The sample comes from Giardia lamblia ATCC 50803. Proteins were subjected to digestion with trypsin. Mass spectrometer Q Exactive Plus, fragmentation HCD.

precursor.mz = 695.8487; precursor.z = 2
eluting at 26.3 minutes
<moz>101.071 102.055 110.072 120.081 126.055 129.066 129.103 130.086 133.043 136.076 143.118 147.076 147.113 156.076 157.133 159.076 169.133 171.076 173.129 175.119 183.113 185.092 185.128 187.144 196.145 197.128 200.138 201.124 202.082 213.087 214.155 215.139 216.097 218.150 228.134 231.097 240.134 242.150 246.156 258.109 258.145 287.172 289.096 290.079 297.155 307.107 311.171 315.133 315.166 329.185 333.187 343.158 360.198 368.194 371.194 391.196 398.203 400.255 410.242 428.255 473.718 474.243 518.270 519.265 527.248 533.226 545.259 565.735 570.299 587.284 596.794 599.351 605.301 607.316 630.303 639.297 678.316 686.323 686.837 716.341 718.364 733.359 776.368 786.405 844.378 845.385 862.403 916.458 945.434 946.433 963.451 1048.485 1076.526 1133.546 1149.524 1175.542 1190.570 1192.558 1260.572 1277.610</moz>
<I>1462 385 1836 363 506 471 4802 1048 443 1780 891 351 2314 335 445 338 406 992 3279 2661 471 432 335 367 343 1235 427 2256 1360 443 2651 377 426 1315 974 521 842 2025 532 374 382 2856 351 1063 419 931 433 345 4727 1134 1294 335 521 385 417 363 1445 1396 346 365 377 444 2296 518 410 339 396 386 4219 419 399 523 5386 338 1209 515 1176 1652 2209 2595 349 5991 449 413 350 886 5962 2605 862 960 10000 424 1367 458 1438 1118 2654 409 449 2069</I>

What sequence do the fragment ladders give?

Neutral precursor mass: 1389.683 Da, from m/z 695.8487 at charge 2+.

y series, C-terminal residue first, counted from water plus a proton (19.018):
y1 175.119: +156.101 = R
y2 246.156: +71.037 = A
y3 333.187: +87.031 = S
y5 518.270: +185.083 = a gap, perhaps A + N, or G + Q
y6 605.301: +87.031 = S
y7 733.359: +128.058 = Q
y8 862.403: +129.044 = E
y9 963.451: +101.048 = T
y10 1076.526: +113.075 = L/I
y11 1133.546: +57.020 = G
y12 1190.570: +57.024 = G
y13 1277.610: +87.040 = S
MH+ exceeds the last y ion by 113.08, corresponding to L/I

b ladder (N-terminus first), start = proton (1.007):
b2 201.124: +200.117 = a gap, perhaps L/I + S, or T + V
b3 258.145: +57.021 = G
b4 315.166: +57.021 = G
b5 428.255: +113.089 = L/I
b? 786.405: +358.150 = a stretch of undetermined residues

So far the sequence reads LSGGLTEQS{185.083}SAR, with masses in place of the unread parts. Read L as L or I.

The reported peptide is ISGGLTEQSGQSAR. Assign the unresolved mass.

185.083: GQ, 185.080 by calculation
Its calculated mass is 1389.685 Da, and the precursor gives 1389.683.

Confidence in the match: high
Annotated peaks: 101.071 -> imm(Q) | 102.055 -> imm(E) | 159.076 -> internal SA | 173.129 -> a2 | 175.119 -> y1 | 183.113 -> b2-H2O | 187.144 -> internal LT-CO | 197.128 -> internal LT-H2O | 201.124 -> b2 | 202.082 -> internal SGG | 213.087 -> internal TE-H2O | 215.139 -> internal LT | 216.097 -> internal QS | 228.134 -> internal GGL | 231.097 -> internal TE | 240.134 -> b3-H2O | 246.156 -> y2 | 258.109 -> internal EQ | 258.145 -> b3 | 287.172 -> a4 | 297.155 -> b4-H2O | 315.166 -> b4 | 333.187 -> y3 | 400.255 -> a5 | 410.242 -> b5-H2O | 428.255 -> b5 | 473.718 -> y9-NH3(2+) | 518.270 -> y5 | 587.284 -> y6-H2O | 605.301 -> y6 | 630.303 -> y13-H2O(2+) | 686.837 -> parent-H2O(2+) | 716.341 -> y7-NH3 | 733.359 -> y7 | 786.405 -> b8 | 862.403 -> y8 | 945.434 -> y9-H2O | 946.433 -> y9-NH3 | 963.451 -> y9 | 1076.526 -> y10 | 1133.546 -> y11 | 1190.570 -> y12 | 1260.572 -> y13-NH3 | 1277.610 -> y13